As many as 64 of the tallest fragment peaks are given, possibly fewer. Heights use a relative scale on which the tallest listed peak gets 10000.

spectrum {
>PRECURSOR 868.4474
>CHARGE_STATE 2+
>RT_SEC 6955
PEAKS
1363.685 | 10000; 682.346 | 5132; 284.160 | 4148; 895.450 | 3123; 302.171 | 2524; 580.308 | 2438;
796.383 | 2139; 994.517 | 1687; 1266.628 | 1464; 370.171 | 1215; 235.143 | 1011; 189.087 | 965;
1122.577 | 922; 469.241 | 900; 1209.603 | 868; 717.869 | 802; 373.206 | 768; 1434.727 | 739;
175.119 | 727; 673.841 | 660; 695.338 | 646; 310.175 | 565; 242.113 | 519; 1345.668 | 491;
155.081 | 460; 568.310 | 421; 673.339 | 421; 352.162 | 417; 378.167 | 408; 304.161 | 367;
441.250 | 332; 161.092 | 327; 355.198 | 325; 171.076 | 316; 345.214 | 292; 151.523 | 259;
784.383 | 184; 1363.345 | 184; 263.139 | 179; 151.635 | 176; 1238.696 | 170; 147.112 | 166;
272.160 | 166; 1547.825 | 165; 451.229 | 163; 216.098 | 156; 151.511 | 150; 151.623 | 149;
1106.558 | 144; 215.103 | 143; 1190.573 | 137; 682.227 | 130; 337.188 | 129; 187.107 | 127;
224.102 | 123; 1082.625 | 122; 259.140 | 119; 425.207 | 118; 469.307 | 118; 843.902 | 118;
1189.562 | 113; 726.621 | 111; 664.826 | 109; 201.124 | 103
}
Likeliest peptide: TSLAPGSQVVTDYLER [99%]
Modifications: none | Theoretical neutral mass: 1734.8788 Da | Precursor mass error: +0.8 ppm | Bond coverage: 13 of 15 | Measured neutral mass: 1734.880 Da | Residues the ladder does not order: T1-S2, Y13-L14
Fragment annotation:
PG internal: 155.081
a2: 161.092
b2-H2O: 171.076
y1: 175.119
b2: 189.087
SL internal: 201.124
SQ internal: 216.098
PGS-H2O internal: 224.102
PGS internal: 242.113
SLA internal: 272.160
b3-H2O: 284.160
b3: 302.171
y2: 304.161
a4: 345.214
b4-H2O: 355.198
PGSQ internal: 370.171
b4: 373.206
PGSQV internal: 469.241
PGSQVV internal: 568.310
y4: 580.308
y12-H2O²⁺: 673.339
y12-H2O²⁺ 13C: 673.841
y12²⁺: 682.346
y5: 695.338
y13²⁺: 717.869
y6: 796.383
y7: 895.450
y8: 994.517
y9: 1122.577
y10: 1209.603
y11: 1266.628
y12-H2O: 1345.668
y12: 1363.685
y13: 1434.727

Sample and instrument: Recorded for this sample: organism: Bdellovibrio bacteriovorus; material: cells; extract: whole cell extract; method: Q Exactive, HCD, 120 min gradient. For digestion, trypsin was used. Fragmentation type: HCD.